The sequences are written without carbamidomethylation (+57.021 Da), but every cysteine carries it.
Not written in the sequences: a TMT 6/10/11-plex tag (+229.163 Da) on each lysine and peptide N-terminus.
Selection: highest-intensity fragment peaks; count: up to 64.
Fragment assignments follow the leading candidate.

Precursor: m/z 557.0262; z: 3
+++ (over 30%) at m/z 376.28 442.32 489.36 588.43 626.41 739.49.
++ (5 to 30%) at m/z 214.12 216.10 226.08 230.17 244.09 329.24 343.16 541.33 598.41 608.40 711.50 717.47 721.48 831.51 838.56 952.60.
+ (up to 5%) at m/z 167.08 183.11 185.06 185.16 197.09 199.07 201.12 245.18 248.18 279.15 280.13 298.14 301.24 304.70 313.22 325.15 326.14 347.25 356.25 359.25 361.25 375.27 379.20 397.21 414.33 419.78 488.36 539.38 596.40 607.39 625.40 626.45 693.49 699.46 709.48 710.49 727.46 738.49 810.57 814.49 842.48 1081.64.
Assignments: 183.11 is int(SI-H2O), 201.12 is int(SI), 214.12 is int(VN), 216.10 is int(NE-CO), 226.08 is int(NE-H2O), 230.17 is tag ion, 244.09 is int(NE), 245.18 is y2^2, 301.24 is a1, 325.15 is int(VNE-H2O), 329.24 is b1, 343.16 is int(VNE), 359.25 is y1-NH3, 376.28 is y1, 414.33 is a2, 442.32 is b2, 489.36 is y2, 539.38 is b3, 588.43 is y3, 598.41 is a4, 608.40 is b4-H2O, 626.41 is b4, 699.46 is y4-H2O, 711.50 is a5, 717.47 is y4, 721.48 is b5-H2O, 739.49 is b5, 810.57 is a6, 814.49 is y5-NH3, 831.51 is y5, 838.56 is b6, 952.60 is b7, 1081.64 is b8
Best match: VLPSIVNEVLK (confident)
Modifications: only the fixed ones | Calculated mass: 1668.0591 Da | Mass error: -1.4 ppm | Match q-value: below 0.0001 | Protein's organism: Mus musculus | Precursor neutral mass: 1668.057 Da | Residues whose order the peaks leave open: none

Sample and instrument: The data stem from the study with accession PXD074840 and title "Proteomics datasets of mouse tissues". Sample from Mus musculus. The sample: strain: C57BL/6N; sex: male and female mixed in TMT set. Digestion was done with trypsin. Instrument: Orbitrap Exploris 240, HCD.